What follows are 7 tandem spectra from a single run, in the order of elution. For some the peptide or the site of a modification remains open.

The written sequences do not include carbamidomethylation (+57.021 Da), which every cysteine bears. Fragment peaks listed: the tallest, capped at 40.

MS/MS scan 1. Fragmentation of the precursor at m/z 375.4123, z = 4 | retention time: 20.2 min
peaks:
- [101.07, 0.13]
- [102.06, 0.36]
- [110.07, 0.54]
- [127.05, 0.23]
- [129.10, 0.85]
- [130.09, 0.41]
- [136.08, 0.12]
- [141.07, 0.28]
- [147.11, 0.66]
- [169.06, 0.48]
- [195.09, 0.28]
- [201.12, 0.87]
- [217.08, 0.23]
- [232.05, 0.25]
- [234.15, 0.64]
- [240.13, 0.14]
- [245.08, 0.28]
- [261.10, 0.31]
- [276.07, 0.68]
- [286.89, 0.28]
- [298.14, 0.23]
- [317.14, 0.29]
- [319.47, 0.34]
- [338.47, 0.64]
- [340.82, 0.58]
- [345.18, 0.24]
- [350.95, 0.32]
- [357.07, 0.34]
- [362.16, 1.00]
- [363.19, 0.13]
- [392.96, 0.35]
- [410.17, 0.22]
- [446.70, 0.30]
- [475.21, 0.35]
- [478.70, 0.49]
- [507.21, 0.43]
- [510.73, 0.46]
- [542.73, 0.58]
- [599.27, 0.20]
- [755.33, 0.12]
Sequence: EGDLAGHDM(ox)GHESK (confidence 0.99)
Formula: C59H91N19O25S; Calculated monoisotopic mass: 1497.6154 Da; Matched intensity: 63%; Protein: Dachshund homolog 1 (DACH1, Q9UI36); Stretches of unproven order: E1-D3, D8-H11
Peak identities:
362.16  y10(3+)
129.10  y1-18
147.11  y1
338.47  y9(3+)
234.15  y2
542.73  y10(2+)
110.07  Imm-H
478.70  y8(2+)
169.06  b2-18
510.73  y10-64(2+)
507.21  y9(2+)
130.09  y1-17
102.06  a1
475.21  y9-64(2+)
319.47  y8(3+)
446.70  y8-64(2+)
195.09  int GH
345.18  y3-18
217.08  int ES
410.17  y7(2+)
599.27  y11(2+)
363.19  y3

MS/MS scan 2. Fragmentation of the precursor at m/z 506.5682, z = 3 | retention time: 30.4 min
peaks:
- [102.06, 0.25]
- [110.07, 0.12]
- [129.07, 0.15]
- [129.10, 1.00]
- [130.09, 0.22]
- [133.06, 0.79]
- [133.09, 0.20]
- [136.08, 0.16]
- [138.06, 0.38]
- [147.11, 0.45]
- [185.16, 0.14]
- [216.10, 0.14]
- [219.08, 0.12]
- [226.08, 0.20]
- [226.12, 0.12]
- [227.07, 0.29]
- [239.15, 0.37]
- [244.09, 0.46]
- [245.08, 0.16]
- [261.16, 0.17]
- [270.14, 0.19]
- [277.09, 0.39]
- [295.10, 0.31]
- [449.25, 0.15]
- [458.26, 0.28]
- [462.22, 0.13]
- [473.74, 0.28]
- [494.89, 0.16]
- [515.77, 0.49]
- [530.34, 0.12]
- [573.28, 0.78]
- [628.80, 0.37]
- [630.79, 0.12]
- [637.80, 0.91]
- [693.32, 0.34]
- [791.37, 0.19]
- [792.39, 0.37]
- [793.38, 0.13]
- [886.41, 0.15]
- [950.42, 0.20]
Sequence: DQEDDEQQRLNK (confidence 0.99)
Formula: C59H96N20O27; Calculated monoisotopic mass: 1516.6754 Da; Matched intensity: 57%; Protein: Rab GTPase-binding effector protein 1 (RABEP1, Q15276); Stretches of unproven order: D1-Q2, E6-Q8, R9-L10
Peak identities:
129.10  y1-18
637.80  y10(2+)
573.28  y9(2+)
515.77  y8(2+)
244.09  b2
147.11  y1
628.80  y10-18(2+)
693.32  y11-17(2+)
227.07  b2-17
458.26  y7(2+)
102.06  Imm-E
130.09  y1-17
226.08  b2-18
261.16  y2
245.08  int ED
449.25  y7-18(2+)
216.10  a2
530.34  y4

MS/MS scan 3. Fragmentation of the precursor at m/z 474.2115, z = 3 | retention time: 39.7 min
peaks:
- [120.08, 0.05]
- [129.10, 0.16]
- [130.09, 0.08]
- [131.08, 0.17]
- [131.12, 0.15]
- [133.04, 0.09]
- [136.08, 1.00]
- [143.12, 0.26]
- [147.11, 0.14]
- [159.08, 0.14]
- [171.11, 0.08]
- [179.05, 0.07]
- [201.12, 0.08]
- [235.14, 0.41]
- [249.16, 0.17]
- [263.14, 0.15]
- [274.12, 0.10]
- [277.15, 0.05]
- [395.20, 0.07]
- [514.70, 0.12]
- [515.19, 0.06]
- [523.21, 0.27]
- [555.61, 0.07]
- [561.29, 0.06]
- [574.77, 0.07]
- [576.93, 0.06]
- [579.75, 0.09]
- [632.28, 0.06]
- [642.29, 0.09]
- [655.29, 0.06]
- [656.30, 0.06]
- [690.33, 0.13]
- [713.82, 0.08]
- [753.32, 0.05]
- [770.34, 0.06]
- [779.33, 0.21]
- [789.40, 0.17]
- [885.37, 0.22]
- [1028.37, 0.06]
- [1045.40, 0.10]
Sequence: VYLCN(deam)QDENHK (confidence 0.95)
Formula: C59H89N17O22S; Calculated monoisotopic mass: 1419.6089 Da; Matched intensity: 62%; Protein: Desmocollin-2 (DSC2, Q02487); Stretches of unproven order: V1-Y2, D7-H10
Peak identities:
136.08  Imm-Y
235.14  a2
523.21  y8(2+)
885.37  y7
249.16  int YL-28
129.10  y1-18
263.14  b2
147.11  y1
514.70  y8-17(2+)
274.12  int LC
1045.40  y8
133.04  Imm-C(cam)
642.29  y5
579.75  y9(2+)
130.09  y1-17
770.34  y6
1028.37  y8-17
277.15  int YL
753.32  y6-17

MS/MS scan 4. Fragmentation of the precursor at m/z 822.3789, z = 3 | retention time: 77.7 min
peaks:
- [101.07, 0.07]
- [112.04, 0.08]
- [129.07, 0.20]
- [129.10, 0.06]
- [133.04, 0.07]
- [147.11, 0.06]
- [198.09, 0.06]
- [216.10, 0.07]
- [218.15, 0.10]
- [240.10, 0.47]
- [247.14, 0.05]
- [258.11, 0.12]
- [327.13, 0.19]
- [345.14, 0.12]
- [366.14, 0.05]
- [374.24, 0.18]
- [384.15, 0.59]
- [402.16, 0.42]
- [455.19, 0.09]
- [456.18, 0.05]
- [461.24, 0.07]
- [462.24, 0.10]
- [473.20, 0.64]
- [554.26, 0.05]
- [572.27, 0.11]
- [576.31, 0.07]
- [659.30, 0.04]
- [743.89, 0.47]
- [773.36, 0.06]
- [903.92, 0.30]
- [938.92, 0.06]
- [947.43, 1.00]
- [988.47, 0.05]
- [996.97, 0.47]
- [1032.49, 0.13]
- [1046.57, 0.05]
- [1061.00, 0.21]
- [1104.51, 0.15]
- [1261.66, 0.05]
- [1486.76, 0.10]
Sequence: (ac)-SQSGAVSCCPGATNGSLGRSDGVAK (confidence 0.99)
Formula: C96H161N33O39S2; Calculated monoisotopic mass: 2464.1071 Da; Matched intensity: 91%; Protein: Epidermal growth factor receptor kinase substrate 8-like protein 2 (EPS8L2, Q9H6S3); Stretches of unproven order: S1-Q2, P10-D21, G22-V23
Peak identities:
947.43  y19(2+)
473.20  b5
384.15  b4-18
996.97  y20(2+)
743.89  y16(2+)
240.10  b2-18
402.16  b4
903.92  y18(2+)
1061.00  y22(2+)
129.07  int GA
327.13  b3-18
374.24  y4
1104.51  y23(2+)
1032.49  y21(2+)
258.11  b2
345.14  b3
572.27  b6
1486.76  y16
218.15  y2
455.19  b5-18
101.07  Imm-Q
133.04  Imm-C(cam)
216.10  int QS
147.11  y1
129.10  y1-18
938.92  y19-17(2+)
198.09  int QS-18
554.26  b6-18
659.30  b7

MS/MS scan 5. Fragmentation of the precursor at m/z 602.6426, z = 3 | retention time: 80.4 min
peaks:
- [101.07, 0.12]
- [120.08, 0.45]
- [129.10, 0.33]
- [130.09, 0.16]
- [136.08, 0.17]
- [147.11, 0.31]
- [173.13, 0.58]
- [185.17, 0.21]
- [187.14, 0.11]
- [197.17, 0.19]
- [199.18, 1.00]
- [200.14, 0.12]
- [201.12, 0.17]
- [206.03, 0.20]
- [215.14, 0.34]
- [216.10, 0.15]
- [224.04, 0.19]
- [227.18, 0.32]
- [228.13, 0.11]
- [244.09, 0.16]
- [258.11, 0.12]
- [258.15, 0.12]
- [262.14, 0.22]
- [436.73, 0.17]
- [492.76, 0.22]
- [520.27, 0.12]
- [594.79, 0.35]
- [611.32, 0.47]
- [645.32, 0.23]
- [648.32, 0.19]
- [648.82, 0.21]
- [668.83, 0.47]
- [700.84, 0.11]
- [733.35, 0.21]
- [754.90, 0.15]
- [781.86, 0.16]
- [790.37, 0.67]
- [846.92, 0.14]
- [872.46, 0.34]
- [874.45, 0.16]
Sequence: LLNEN(deam)SYVPREAGSQK (confidence 0.90)
Formula: C77H124N22O28; Calculated monoisotopic mass: 1804.8955 Da; Matched intensity: 57%; Protein: Transferrin receptor protein 1 (TFRC, P02786); Stretches of unproven order: S6-V8, P9-Q15
Peak identities:
199.18  a2
790.37  y14(2+)
668.83  y12(2+)
611.32  y11(2+)
872.46  y8
129.10  y1-18
227.18  b2
147.11  y1
733.35  y13(2+)
436.73  y8(2+)
136.08  Imm-Y
244.09  int NE
781.86  y14-17(2+)
130.09  y1-17
216.10  int SQ
846.92  y15(2+)
258.15  y2-17
200.14  int LN-28
258.11  int EAG
101.07  Imm-Q
228.13  int LN

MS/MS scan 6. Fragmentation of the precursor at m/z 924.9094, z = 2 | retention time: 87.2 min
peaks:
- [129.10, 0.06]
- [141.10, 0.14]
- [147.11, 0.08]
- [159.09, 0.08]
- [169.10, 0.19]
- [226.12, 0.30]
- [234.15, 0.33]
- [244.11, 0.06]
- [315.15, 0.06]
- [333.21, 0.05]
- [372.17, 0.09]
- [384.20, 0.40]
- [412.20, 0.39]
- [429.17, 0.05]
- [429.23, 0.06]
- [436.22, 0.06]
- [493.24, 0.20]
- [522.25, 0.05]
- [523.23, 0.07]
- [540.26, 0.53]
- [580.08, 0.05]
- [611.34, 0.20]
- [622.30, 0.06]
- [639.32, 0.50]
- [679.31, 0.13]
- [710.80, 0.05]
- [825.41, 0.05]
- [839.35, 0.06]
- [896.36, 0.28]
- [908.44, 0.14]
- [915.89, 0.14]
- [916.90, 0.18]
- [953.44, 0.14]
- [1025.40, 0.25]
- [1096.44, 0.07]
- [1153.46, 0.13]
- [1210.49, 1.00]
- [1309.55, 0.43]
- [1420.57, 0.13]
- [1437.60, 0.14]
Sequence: PAGWQVGGAQ(deam)GCGECVSK (confidence 0.99)
Formula: C76H117N23O27S2; Calculated monoisotopic mass: 1847.7931 Da; Matched intensity: 89%; Protein: IgGFc-binding protein (FCGBP, Q9Y6R7); Stretches of unproven order: P1-A2, G13-E14
Peak identities:
1210.49  y12
540.26  b5
639.32  b6
1309.55  y13
384.20  a4
412.20  b4
234.15  y2
226.12  b3
896.36  y8
1025.40  y9
493.24  y4
169.10  b2
141.10  a2
915.89  prec-18(2+)
1437.60  y14
953.44  b10
1420.57  y14-17
1153.46  y11
679.31  y6
372.17  int GWQ
147.11  y1
159.09  Imm-W
1096.44  y10
523.23  b5-17
315.15  int WQ
839.35  y7
622.30  b6-17
244.11  int GW
129.10  y1-18
522.25  b5-18
333.21  y3
710.80  y14-17(2+)

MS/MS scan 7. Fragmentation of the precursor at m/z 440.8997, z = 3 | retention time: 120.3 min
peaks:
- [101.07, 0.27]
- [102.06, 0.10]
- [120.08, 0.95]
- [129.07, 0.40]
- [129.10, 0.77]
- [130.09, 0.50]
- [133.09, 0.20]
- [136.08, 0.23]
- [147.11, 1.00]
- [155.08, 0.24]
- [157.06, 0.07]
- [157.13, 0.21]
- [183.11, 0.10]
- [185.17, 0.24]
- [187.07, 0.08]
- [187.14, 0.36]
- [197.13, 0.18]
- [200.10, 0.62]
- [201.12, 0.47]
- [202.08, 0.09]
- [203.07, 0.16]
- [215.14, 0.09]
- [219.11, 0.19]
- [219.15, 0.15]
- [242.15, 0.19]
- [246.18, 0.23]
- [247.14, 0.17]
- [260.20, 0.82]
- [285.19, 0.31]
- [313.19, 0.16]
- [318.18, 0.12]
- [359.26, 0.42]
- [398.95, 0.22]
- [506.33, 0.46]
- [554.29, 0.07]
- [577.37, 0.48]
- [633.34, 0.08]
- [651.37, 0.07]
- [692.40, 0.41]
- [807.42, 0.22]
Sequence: AGALNSN(deam)DAFVLK (confidence 0.80) / AGALN(deam)SNDAFVLK (confidence 0.15)
Positional isomers that this scan does not fully resolve.
Protein: Gelsolin (GSN, P06396)
Peak identities for the first candidate:
147.11  y1
120.08  Imm-F
260.20  y2
129.10  y1-18
200.10  b3
130.09  y1-17
577.37  y5
506.33  y4
359.26  y3
692.40  y6
129.07  b2
285.19  a4
101.07  a2
242.15  int GAL
219.11  int AF
247.14  int FV
203.07  int SN(deam)
313.19  b4
219.15  int FV-28
318.18  int AFV
202.08  int NS
187.07  int DA

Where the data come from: This one is from Homo sapiens. Recorded for this sample: material: colorectal tissue, microdissected cells (FFPE); clinical group: adenoma. Proteolytic enzyme: trypsin. Fragmentation: HCD.